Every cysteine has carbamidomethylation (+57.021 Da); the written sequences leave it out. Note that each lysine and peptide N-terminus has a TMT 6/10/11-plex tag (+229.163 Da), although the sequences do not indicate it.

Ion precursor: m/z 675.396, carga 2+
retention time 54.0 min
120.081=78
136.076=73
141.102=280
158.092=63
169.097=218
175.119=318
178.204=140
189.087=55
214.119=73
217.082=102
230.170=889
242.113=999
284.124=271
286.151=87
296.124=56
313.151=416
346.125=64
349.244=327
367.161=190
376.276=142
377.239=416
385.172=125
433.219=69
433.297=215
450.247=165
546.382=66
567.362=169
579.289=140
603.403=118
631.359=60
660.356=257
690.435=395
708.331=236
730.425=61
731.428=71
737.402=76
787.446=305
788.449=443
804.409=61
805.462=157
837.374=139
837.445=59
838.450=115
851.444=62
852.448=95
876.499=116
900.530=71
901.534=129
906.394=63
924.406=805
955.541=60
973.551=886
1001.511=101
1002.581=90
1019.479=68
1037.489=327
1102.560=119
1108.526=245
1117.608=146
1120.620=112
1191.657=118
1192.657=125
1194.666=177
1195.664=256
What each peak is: 120.081 immonium F | 230.170 whole tag | 284.124 int PAD | 349.244 a1 | 376.276 y1 | 377.239 b1 | 433.297 y2 | 546.382 y3 | 603.403 y4 | 660.356 b4 | 690.435 y5 | 787.446 y6-H2O | 804.409 b6 | 805.462 y6 | 876.499 y7 | 955.541 y8-H2O | 973.551 y8
Possible peptides:
* FPADSGLGK: 99%
Modifications: only the fixed ones
Chemical formula: C56[13C]8H102N12[15N]2O17
Monoisotopic mass: 1348.7756 Da
Observed mass: 1348.777 Da

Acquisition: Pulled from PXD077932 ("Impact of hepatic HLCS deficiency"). Sample origin: Mus musculus. Sample conditions: run type: fraction series; material: liver; genotype: Hlcs floxed; time: 24 h fasted; tmt mix: eGFP-injected control and iCre-injected Hlcs liver knockout; fraction: 8. enzyme=trypsin. How were the spectra acquired? On Orbitrap Fusion Lumos, using HCD.